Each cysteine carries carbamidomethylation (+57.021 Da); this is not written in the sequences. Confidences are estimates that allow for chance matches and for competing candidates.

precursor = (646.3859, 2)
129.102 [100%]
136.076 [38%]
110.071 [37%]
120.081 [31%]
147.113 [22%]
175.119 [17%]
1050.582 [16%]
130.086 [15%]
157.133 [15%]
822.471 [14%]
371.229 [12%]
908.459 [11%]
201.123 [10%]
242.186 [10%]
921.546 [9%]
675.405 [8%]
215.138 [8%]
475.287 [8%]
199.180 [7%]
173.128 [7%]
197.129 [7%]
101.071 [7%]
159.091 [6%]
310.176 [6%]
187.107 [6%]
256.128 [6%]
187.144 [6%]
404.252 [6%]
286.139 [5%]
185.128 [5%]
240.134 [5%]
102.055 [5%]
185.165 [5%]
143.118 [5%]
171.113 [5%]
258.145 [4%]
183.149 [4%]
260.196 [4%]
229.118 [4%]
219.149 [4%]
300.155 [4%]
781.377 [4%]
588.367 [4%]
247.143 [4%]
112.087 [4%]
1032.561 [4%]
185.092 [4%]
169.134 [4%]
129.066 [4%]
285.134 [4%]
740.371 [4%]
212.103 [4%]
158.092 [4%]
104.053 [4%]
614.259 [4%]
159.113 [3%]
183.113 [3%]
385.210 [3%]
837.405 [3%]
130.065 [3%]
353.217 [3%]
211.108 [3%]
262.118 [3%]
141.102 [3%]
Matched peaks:
ion	m/z
immonium E	102.055
immonium F	120.081
y1-H2O	129.102
y1-NH3	130.086
y1	147.113
internal GTV-H2O	240.134
b2	242.186
internal GTV	258.145
b3-H2O	353.217
b3	371.229
y4	404.252
y5	475.287
y6	588.367
y7	675.405
y8	822.471
y9	921.546
y10	1050.582
What it could be:
1) LKEVFSIAGTVK 0.99
Modifications: none
Monoisotopic mass: 1290.7547 Da
Precursor error: +1.9 ppm
Explained intensity: 46%
Backbone bonds with an ion: 8 of 11
From protein: Myelin expression factor 2 (MYEF2, Q9P2K5)
Taxon: Homo sapiens
Measured neutral mass: 1290.757 Da

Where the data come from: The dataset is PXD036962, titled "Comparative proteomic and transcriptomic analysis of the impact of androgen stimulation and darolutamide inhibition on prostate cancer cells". The analysed material came from Homo sapiens. Experimental condition: strain: VCaP; material: prostate cancer cell line. Enzyme used for proteolysis: trypsin. Instrument used: Q Exactive Plus. Fragmentation used: HCD.